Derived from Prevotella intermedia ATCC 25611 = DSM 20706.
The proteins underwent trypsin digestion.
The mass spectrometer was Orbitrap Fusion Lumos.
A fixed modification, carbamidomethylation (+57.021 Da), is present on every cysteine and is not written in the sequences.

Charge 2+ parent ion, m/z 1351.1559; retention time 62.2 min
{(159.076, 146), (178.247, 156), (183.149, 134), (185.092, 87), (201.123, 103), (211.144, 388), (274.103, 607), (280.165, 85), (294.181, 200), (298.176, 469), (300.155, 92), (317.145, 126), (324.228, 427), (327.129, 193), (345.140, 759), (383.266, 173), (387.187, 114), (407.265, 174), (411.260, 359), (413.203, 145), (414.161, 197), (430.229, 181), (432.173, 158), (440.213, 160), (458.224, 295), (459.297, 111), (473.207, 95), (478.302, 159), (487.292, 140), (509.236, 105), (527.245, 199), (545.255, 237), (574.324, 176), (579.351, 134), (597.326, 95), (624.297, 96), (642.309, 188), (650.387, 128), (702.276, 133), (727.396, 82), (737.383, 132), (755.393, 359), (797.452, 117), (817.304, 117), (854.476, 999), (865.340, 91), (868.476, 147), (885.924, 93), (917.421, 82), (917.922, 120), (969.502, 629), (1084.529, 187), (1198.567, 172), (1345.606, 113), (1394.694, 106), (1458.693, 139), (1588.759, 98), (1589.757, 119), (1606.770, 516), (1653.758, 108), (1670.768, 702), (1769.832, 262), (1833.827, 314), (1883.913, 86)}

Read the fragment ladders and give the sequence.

The precursor is at m/z 1351.1559, its charge is 2+, and its neutral mass is 2700.297 Da.

The y series goes from the C-terminus, and its starting value is water plus a proton (19.018):
y2 294.181: +275.163 = possibly F + K
y3 407.265: +113.084 = L/I
y4 478.302: +71.037 = A
y5 579.351: +101.049 = T
y6 650.387: +71.036 = A
y7 797.452: +147.065 = F
y8 854.476: +57.024 = G
y9 969.502: +115.026 = maybe D
y10 1084.529: +115.027 = D
y11 1198.567: +114.038 = N
y12 1345.606: +147.039 = M(+15.99)
y13 1458.693: +113.087 = L/I
y15 1670.768: +212.075 = possibly D + P
y16 1833.827: +163.059 = Y
Gap from the last y ion to MH+: 867.48 = an unresolved gap

b ions: N-terminus first, starting mass one proton (1.007):
b2 159.076: +158.069 = possibly A + S, or G + T
b3 274.103: +115.027 = D
b4 345.140: +71.037 = A
b5 458.224: +113.084 = L/I
b6 545.255: +87.031 = S
b7 642.309: +97.054 = P
b8 755.393: +113.084 = L/I
b9 868.476: +113.083 = L/I

From these steps alone: [gap 158.069]DALSPLLY[gap 212.075]LM(+15.99)ND[gap 115.026]GFATAL[gap 275.163]. L is written for L/I.

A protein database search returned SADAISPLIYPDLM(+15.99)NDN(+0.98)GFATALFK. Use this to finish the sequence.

SA accounts for the 158.069 gap (calc. 158.069).
PD accounts for the 212.075 gap (calc. 212.080).
N(+0.98) accounts for the 115.026 gap (calc. 115.027).
FK accounts for the 275.163 gap (calc. 275.163).
Total: 2700.299 Da calculated, 2700.297 Da from the precursor.

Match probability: 99%
Fragment matches: 854.476 is y8, 345.140 is b4, 1670.768 is y15, 969.502 is y9, 274.103 is b3, 1606.770 is y15-CH4SO, 298.176 is internal-ISP, 324.228 is internal-PLI, 211.144 is internal-PL, 411.260 is internal-ISPL, 755.393 is b8, 1833.827 is y16, 458.224 is b5, 1769.832 is y16-CH4SO, 545.255 is b6, 294.181 is y2, 527.245 is b6-H2O, 327.129 is b4-H2O, 642.309 is b7, 1084.529 is y10, 430.229 is a5, 407.265 is y3, 1198.567 is y11, 440.213 is b5-H2O, 478.302 is y4, 868.476 is b9, 159.076 is b2, 487.292 is internal-PLIY, 1458.693 is y13, 579.351 is y5, 183.149 is internal-PL-CO, 702.276 is internal-PDLM(+15.99)ND, 737.383 is b8-H2O, 650.387 is y6, 317.145 is a4, 917.922 is y16++ M+1, 797.452 is y7, 387.187 is internal-DAIS, 1345.606 is y12, 1653.758 is y15-NH3, 1394.694 is y13-CH4SO, 201.123 is internal-IS, 624.297 is b7-H2O, 473.207 is internal-PDLM(+15.99), 300.155 is internal-DAI, 185.092 is internal-SP, 280.165 is internal-ISP-H2O, 727.396 is a8, 917.421 is y16++